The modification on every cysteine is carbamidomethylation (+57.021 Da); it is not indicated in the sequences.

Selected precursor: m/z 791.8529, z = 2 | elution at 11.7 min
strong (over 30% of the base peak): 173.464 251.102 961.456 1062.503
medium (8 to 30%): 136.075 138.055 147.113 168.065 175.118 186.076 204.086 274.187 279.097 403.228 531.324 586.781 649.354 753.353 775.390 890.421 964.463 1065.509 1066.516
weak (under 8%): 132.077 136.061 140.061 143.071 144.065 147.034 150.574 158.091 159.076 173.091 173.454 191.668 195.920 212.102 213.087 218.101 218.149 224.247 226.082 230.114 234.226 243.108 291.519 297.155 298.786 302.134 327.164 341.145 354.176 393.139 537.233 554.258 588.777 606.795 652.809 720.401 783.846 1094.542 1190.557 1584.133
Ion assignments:
175.12 y1
274.19 y2
403.23 y3
531.32 y4
775.39 y6
890.42 y7
961.46 y8
1062.50 y9
1190.56 y10
652.81 y11++
279.10 b2
393.14 b3
158.09 y1-NH3
586.78 y10-H2O++
251.10 a2
136.08 imm Y
Sequence: DYNQTADEDKEVR
Est. probability: 99%
Lower-ranked matches: n/a
PTMs: none
Elemental formula: C64H99N19O28
Calculated mass: 1581.6907 Da
Backbone bonds with an ion: 10 of 12
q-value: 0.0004
Precursor neutral mass: 1581.691 Da
Order not shown by the fragments: D1-Y2, E8-D9

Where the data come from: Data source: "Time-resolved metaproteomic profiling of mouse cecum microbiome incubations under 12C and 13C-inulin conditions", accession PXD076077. Cleavage enzyme: trypsin. Instrument: Orbitrap Fusion, HCD.